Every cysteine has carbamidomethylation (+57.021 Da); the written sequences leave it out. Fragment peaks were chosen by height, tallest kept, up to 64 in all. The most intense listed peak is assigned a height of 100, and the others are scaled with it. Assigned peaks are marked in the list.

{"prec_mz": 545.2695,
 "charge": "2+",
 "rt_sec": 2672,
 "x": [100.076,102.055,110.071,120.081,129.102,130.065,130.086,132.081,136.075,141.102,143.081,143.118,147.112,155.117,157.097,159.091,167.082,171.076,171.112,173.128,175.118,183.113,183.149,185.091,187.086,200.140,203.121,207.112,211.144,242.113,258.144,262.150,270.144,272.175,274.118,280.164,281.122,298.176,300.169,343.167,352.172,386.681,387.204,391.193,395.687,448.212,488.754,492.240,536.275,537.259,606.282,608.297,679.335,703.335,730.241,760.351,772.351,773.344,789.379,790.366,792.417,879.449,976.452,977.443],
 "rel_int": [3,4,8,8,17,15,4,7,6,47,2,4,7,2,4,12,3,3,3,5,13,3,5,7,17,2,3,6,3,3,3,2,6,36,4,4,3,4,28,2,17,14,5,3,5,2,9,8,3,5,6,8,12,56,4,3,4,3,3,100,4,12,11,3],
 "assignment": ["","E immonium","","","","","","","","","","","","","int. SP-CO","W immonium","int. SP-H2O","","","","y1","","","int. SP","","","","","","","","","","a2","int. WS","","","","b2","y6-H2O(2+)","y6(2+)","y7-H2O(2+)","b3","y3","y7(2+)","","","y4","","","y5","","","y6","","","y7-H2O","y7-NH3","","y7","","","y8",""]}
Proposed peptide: LWSPNTSER
Probability correct: 99%
Mods: none | Elemental formula: C47H72N14O16 | Precursor error: -0.6 ppm | Backbone bonds with an ion: 7 of 8 | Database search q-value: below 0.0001 | Stretches of unproven order: S7-E8

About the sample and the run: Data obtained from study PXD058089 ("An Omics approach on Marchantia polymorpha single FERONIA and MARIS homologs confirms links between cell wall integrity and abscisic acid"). The origin of the sample is Marchantia polymorpha. The sample: run type: fraction series; material: thallus with rhizoids; pooled conditions: Tak-1, Tak-2, Mpfer-1, Mpmri-1; extract: strong cation exchange fractionation; fraction: SCX fraction 8. Digestion was done with trypsin. The spectra come from Q Exactive Plus, and fragmentation was by HCD.